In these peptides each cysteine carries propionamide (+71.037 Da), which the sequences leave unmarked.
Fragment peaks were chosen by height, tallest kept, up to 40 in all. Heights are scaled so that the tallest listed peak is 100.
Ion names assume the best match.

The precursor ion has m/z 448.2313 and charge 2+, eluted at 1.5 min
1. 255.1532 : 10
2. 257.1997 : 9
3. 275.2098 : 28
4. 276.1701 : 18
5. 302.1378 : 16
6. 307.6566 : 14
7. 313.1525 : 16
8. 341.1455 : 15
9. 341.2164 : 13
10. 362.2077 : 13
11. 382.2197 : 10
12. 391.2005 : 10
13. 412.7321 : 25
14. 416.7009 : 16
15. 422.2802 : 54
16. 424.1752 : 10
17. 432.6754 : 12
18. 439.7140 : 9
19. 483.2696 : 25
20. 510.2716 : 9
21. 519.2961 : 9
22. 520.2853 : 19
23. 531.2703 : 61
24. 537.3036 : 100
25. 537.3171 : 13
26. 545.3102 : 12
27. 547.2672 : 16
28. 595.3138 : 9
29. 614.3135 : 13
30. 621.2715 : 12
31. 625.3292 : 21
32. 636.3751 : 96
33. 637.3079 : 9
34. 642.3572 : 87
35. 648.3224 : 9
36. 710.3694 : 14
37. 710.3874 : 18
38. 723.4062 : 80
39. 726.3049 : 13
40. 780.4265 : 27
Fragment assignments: y2 275.2098 | y3 422.2802 | y4 537.3036 | y5 636.3751 | y6 723.4062 | y6 2+ 362.2077 | y7 780.4265 | y2-H2O 257.1997 | y4-H2O 519.2961 | y4-NH3 520.2853 | b4-H2O 341.1455 | parent-NH3 2+ 439.7140 | internal-FK 276.1701 | internal-SVD 302.1378 | internal-DFK 391.2005
Sequences that fit:
#1 DGSVDFKK, 99%
Elemental formula: C39H62N10O14 | Theoretical neutral mass: 894.4447 Da | Precursor error: +3.7 ppm | Explained intensity: 52% | Backbone bonds with an ion: 6 of 7 | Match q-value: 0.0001 | Protein match: Fibrinogen gamma chain (FGG, P02679) | Position in protein: 225-232 | Observed mass: 894.448 Da | Cleavage: one end was not made by the enzyme | Residues whose order the peaks leave open: none

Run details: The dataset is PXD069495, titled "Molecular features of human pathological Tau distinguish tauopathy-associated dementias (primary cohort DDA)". This sample is of Homo sapiens origin. The sample: material: cerebral cortex; clinical group: Alzheimer disease; extract: sarkosyl-insoluble fraction. The sample was digested using trypsin. These spectra were measured on timsTOF Pro.